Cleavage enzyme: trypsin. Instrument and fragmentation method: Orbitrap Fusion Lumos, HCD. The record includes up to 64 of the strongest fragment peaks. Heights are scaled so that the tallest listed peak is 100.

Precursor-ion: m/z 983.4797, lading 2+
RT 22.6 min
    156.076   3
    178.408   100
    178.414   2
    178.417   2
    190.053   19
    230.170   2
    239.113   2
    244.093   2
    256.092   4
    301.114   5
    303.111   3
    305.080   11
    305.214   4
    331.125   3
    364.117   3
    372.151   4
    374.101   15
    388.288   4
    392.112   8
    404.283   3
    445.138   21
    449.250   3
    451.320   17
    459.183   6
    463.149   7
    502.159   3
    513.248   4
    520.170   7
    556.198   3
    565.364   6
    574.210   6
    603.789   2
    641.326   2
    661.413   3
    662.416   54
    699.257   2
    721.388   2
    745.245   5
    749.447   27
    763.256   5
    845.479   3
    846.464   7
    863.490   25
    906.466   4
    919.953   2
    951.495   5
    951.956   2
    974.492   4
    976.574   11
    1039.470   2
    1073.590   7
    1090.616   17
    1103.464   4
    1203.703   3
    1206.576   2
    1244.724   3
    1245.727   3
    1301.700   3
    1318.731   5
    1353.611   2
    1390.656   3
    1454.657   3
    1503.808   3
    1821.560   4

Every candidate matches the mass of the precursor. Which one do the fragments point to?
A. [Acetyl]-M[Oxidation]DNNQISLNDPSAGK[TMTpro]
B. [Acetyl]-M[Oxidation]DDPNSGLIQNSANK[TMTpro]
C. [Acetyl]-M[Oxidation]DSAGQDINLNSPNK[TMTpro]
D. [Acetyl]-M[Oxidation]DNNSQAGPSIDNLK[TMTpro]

Choice C ([Acetyl]-M[Oxidation]DSAGQDINLNSPNK[TMTpro]). The number of matched b and y ions is 3 for A, 4 for B, 17 for C and 3 for D.

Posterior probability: 0.99
Matched peaks:
m/z 190.053: b1
m/z 244.093: QD internal
m/z 301.114: GQD internal
m/z 305.080: b2
m/z 305.214: cleaved tag
m/z 331.125: DSAG internal
m/z 364.117: a3
m/z 372.151: AGQD internal
m/z 374.101: b3-H2O
m/z 392.112: b3
m/z 445.138: b4-H2O
m/z 451.320: y1
m/z 463.149: b4
m/z 502.159: b5-H2O
m/z 520.170: b5
m/z 565.364: y2
m/z 662.416: y3
m/z 699.257: b7-CH4SO
m/z 745.245: b7-H2O
m/z 749.447: y4
m/z 763.256: b7
m/z 845.479: y5-H2O
m/z 846.464: y5-NH3
m/z 863.490: y5
m/z 976.574: y6
m/z 1039.470: b10-CH4SO
m/z 1073.590: y7-NH3
m/z 1090.616: y7
m/z 1103.464: b10
m/z 1203.703: y8
m/z 1301.700: y9-NH3
m/z 1318.731: y9
m/z 1503.808: y11